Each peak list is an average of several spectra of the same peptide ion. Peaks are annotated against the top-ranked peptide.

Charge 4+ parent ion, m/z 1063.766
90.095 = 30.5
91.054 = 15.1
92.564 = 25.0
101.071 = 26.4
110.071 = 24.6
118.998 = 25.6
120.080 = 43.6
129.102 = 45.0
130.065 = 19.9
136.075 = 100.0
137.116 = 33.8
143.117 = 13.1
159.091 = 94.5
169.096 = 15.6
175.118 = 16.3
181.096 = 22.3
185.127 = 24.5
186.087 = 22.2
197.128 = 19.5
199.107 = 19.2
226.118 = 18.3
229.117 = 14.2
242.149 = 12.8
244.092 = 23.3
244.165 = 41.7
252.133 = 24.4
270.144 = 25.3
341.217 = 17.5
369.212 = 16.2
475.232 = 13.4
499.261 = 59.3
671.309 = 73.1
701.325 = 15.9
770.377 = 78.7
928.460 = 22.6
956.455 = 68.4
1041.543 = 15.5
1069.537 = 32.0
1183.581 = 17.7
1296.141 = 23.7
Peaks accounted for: y2 244.17, y4 475.23, y6 701.33, y22++ 1296.14, b5 499.26, b7 671.31, b8 770.38, b9 956.46, b10 1069.54, b11 1183.58, y1-H2O 129.10, a9 928.46, a10 1041.54, internal PT-H2O 181.10, internal NA 186.09, internal PT 199.11, internal QP 226.12, internal VE 229.12, internal QL 242.15, internal PTA-H2O 252.13, internal PTA 270.14, internal PTAV 369.21, imm Q 101.07, imm F 120.08, imm Y 136.08, imm W 159.09
Candidate: RLGGN[+0.9840]GDVWLNAN[+0.9840]EYPTAVEFQLTQQTLNRYPECQPK
Chance of being right: 75%
Next best: RLGGN[+0.9840]GDVWLNANEYPTAVEFQLTQQTLN[+0.9840]RYPECQPK (confidence 10%)

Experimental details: The biological material was derived from Escherichia coli. Fragmented using HCD.